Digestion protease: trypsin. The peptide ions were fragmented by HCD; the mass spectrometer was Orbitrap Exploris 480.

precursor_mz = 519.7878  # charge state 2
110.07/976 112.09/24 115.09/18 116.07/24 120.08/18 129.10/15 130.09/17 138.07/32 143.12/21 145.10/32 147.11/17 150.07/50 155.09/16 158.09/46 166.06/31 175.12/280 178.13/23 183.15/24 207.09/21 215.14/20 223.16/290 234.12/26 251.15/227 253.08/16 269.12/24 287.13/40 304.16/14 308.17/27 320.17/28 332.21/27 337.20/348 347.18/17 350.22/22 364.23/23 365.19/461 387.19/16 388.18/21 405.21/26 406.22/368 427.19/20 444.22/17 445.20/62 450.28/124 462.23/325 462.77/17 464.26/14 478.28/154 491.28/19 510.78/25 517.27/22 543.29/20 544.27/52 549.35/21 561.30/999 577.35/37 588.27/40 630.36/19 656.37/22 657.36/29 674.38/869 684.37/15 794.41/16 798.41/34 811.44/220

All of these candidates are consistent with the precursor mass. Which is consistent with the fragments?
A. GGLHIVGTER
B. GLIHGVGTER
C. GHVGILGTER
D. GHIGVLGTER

GGLHIVGTER (A).

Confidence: almost certain
Fragment ions: 110.07 = immonium H, 112.09 = immonium R-17, 158.09 = y1-17, 175.12 = y1, 223.16 = internal-LH-28, 251.15 = internal-LH, 287.13 = y2-17, 304.16 = y2, 308.17 = internal-GLH, 337.20 = a4, 347.18 = b4-18, 350.22 = internal-HIV, 364.23 = internal-LHI, 365.19 = b4, 387.19 = internal-VGTE, 388.18 = y3-17, 405.21 = y3, 406.22 = y7^2+, 444.22 = y4-18, 445.20 = y4-17, 450.28 = a5, 462.23 = y4, 462.77 = y8^2+, 478.28 = b5, 491.28 = y9^2+, 510.78 = precursor-18^2+, 543.29 = y5-18, 544.27 = y5-17, 549.35 = a6, 561.30 = y5, 577.35 = b6, 656.37 = y6-18, 657.36 = y6-17, 674.38 = y6, 811.44 = y7